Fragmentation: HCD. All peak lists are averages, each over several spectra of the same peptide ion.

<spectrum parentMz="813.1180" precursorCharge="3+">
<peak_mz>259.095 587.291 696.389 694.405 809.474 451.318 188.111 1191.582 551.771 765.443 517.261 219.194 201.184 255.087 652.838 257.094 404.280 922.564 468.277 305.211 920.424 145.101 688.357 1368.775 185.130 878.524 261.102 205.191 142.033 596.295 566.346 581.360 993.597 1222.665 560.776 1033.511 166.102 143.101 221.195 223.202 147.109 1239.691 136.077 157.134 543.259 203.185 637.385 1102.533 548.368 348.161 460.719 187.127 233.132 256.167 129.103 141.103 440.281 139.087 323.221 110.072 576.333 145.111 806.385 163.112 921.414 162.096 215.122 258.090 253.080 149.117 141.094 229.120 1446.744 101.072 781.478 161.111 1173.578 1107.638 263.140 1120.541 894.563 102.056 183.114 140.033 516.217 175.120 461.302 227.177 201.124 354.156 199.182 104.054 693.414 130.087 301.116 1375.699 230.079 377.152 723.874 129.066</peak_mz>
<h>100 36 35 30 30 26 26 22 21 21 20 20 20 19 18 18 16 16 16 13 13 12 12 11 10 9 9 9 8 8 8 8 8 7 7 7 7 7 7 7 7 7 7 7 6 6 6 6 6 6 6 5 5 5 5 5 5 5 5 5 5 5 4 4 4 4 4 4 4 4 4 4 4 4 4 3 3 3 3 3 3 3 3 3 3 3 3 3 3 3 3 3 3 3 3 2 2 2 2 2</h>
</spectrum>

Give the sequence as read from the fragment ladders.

The precursor at m/z 813.1180, charge 3+, has a neutral mass of 2436.332 Da.

y ions read from the C-terminal end; the starting point is water plus a proton (19.018):
y1 451.318: +432.300 = K(+304.21)
y2 566.346: +115.028 = D
y3 637.385: +71.039 = A
y4 694.405: +57.020 = G
y5 765.443: +71.038 = A
y6 878.524: +113.081 = L/I
Step from the final y ion to the whole peptide (MH+): 1558.82 = an open gap

Reading the b ions from the N-terminus, with a proton (1.007) as the start:
b1 404.280: +403.273 = V with the terminal +304.21
b2 461.302: +57.022 = G
b3 576.333: +115.031 = D
b5 806.385: +230.052 = a mass that would fit D + D
b6 920.424: +114.039 = N
b7 1033.511: +113.087 = L/I
b8 1120.541: +87.030 = S
b9 1191.582: +71.041 = A
b11 1375.699: +184.117 = possibly A + L/I (order not shown)
b12 1446.744: +71.045 = A

Given the precursor mass, the b ion at 1446.744 and the y ion at 878.524 break bonds that are 113.08 apart: L/I

Combined: [+304.2054]-VGD[230.052 Da]NLSA[184.117 Da]ALLAGADK[+304.2054]. These steps give only the mass of each gap. I and L are not distinguished.

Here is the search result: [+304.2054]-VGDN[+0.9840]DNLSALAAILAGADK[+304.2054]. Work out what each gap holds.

230.052 Da is N[+0.9840]D, whose residues add up to 230.054.
184.117 Da is LA, whose residues add up to 184.121.
Total: 2436.332 Da calculated, 2436.332 Da from the precursor.

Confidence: probable, 95%
Matched peaks: 305.211 = intact tag, 404.280 = b(1), 451.318 = y(1), 461.302 = b(2), 566.346 = y(2), 576.333 = b(3), 637.385 = y(3), 694.405 = y(4), 765.443 = y(5), 806.385 = b(5), 878.524 = y(6), 920.424 = b(6), 921.414 = b(6) isotope, 1033.511 = b(7), 1102.533 = b(8)-H2O, 1120.541 = b(8), 1173.578 = b(9)-H2O, 1191.582 = b(9), 1375.699 = b(11), 1446.744 = b(12)